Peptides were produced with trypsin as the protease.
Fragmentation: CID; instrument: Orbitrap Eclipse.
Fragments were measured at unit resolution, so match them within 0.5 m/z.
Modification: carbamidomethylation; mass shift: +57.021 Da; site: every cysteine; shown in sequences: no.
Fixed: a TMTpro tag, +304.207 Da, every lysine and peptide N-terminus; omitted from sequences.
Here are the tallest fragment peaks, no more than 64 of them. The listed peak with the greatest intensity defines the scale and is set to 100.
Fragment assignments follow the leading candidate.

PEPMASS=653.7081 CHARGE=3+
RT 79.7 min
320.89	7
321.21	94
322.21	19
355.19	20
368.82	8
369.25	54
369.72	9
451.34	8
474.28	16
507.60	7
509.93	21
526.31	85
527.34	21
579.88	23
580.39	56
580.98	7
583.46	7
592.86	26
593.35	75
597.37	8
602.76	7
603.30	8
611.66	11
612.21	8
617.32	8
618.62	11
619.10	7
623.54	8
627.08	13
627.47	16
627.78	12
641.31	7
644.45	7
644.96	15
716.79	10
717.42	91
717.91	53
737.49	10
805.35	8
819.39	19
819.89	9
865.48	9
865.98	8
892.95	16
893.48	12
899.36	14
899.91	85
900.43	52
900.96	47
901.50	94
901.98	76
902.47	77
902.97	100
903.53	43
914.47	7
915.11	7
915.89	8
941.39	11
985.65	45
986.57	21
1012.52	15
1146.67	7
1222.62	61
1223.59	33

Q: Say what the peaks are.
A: y4 at 526.31; y5 at 641.31; y5²⁺ at 321.21; y7 at 941.39; y8 at 1012.52; y10 at 1222.62; y10²⁺ at 611.66; b1 at 737.49; b3²⁺ at 474.28; b4²⁺ at 509.93; b7²⁺ at 717.42; b9²⁺ at 819.39; b10²⁺ at 892.95; y3-H2O at 451.34; b1²⁺ or y6-H2O²⁺ at 369.25; y4 iso1 at 527.34; y10 iso1 at 1223.59

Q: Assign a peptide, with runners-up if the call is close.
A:
- KPLAWNDGFFR [0.99]

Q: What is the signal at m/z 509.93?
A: Ion b4²⁺ is the peak at m/z 509.93: the first 4 residues (KPLA), charge 2+.